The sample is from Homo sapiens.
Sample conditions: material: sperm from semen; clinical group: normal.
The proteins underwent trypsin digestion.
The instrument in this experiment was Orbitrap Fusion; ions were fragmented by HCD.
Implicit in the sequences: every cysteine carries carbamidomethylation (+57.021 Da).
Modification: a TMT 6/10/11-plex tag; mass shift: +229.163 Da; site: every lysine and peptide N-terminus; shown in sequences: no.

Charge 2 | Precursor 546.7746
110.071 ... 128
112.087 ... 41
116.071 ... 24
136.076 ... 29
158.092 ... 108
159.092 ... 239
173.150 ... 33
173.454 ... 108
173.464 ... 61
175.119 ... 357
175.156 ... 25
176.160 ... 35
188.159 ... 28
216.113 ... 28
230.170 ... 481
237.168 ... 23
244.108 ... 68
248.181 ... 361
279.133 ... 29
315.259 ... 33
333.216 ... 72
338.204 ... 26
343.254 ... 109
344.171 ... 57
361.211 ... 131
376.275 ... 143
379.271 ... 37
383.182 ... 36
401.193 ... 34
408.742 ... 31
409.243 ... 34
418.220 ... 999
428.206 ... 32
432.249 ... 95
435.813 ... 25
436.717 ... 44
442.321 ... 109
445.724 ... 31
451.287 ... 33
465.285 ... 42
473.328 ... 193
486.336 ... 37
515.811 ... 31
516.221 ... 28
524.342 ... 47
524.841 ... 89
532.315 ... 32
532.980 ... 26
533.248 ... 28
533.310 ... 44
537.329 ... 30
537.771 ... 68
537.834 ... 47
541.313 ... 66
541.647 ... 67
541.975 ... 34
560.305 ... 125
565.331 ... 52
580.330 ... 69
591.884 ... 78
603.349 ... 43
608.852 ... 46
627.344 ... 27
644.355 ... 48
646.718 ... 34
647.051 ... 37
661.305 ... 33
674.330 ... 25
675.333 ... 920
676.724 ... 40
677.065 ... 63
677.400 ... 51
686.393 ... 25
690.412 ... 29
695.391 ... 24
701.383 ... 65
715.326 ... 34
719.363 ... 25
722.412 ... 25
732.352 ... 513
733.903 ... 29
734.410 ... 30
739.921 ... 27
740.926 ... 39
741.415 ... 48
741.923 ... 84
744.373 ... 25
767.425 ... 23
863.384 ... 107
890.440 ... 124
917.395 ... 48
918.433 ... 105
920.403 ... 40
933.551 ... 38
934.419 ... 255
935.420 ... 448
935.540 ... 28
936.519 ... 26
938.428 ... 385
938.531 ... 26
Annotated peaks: 175.119 (y(1)); 418.220 (y(3)); 533.248 (y(4)); 661.305 (y(5)); 361.211 (b(1)); 432.249 (b(2)); 560.305 (b(3)); 675.333 (b(4)); 732.352 (b(5)); 918.433 (b(6)); 158.092 (y(1)-NH3); 344.171 (y(2)-NH3); 401.193 (y(3)-NH3); 516.221 (y(4)-NH3); 715.326 (b(5)-NH3); 333.216 (a(1)); 532.315 (a(3)); 890.440 (a(6)); 537.771 (parent-H2O 2+); 216.113 (internal-GW-CO); 244.108 (internal-GW); 112.087 (imm R-NH3); 159.092 (imm W); 230.170 (whole tag)
Best hit: MAQDGWR
Confidence: 0.99
Chemical formula: C44[13C]4H74N13[15N]O13S
Monoisotopic mass: 1091.5385 Da
Mass error: -3.5 ppm
Bond coverage: 6 of 6
Protein: Alpha-N-acetylgalactosaminidase (NAGA, P17050)
Protein positions: 62-68
Measured neutral mass: 1091.535 Da
Order taken from the database: none